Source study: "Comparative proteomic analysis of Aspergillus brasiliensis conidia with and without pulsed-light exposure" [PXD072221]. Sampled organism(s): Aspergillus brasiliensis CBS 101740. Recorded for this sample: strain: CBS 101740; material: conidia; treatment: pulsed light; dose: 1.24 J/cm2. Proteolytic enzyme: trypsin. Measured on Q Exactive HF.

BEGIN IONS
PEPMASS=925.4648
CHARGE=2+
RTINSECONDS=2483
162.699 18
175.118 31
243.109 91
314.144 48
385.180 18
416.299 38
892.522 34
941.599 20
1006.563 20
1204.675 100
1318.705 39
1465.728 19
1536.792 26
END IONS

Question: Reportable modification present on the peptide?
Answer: Yes. What should be reported: oxidation on M5.

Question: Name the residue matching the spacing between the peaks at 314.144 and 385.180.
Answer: Peak-to-peak difference 71.036; matches alanine (A), residue mass 71.037.

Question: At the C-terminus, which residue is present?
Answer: The residue is arginine (R).

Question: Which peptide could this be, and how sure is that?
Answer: {"NQAAM[Oxidation]NPTNTIFDIKR": 0.99}

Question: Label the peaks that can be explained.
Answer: y1 = 175.118, b2 = 243.109, b3 = 314.144, b4 = 385.180, y3 = 416.299, y7 = 892.522, y8 = 1006.563, y10 = 1204.675, y11 = 1318.705, y12 = 1465.728, y13 = 1536.792

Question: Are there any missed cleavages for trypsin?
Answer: Uncut after K15; total 1.

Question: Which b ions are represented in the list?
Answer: b2, b3 and b4.

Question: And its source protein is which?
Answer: Endoplasmic reticulum chaperone BIP (ASPBRDRAFT_42852, A0A1L9UIM5), residues 60 to 75.

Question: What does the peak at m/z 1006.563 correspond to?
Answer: That peak, m/z 1006.563, is y8: the last 8 residues (NTIFDIKR), charge 1+.